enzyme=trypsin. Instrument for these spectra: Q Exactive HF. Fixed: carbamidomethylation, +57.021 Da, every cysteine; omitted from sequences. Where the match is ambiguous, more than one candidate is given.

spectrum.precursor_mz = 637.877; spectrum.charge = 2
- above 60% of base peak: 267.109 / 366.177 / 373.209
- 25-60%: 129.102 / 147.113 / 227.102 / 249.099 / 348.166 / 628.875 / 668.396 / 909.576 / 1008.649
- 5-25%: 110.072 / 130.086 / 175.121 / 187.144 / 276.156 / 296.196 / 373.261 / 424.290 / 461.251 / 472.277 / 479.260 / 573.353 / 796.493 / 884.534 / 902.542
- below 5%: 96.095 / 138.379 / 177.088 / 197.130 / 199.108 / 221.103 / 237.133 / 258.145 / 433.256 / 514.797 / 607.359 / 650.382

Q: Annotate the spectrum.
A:
* 147.113 = y1
* 276.156 = y2
* 373.209 = y3
* 472.277 = y4
* 668.396 = y6
* 796.493 = y7
* 909.576 = y8
* 1008.649 = y9
* 573.353 = y10++
* 267.109 = b2
* 366.177 = b3
* 479.260 = b4
* 607.359 = b5
* 902.542 = b8
* 129.102 = y1-H2O
* 130.086 = y1-NH3
* 258.145 = y2-H2O
* 650.382 = y6-H2O
* 249.099 = b2-H2O
* 348.166 = b3-H2O
* 461.251 = b4-H2O
* 884.534 = b8-H2O
* 628.875 = prec-H2O++
* 197.130 = int. PV
* 199.108 = int. PE-CO
* 227.102 = int. PE
* 237.133 = int. HV
* 296.196 = int. PVV
* 424.290 = int. KPVV
* 110.072 = H immonium

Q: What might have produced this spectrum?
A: EHVIKPVVPEK - confident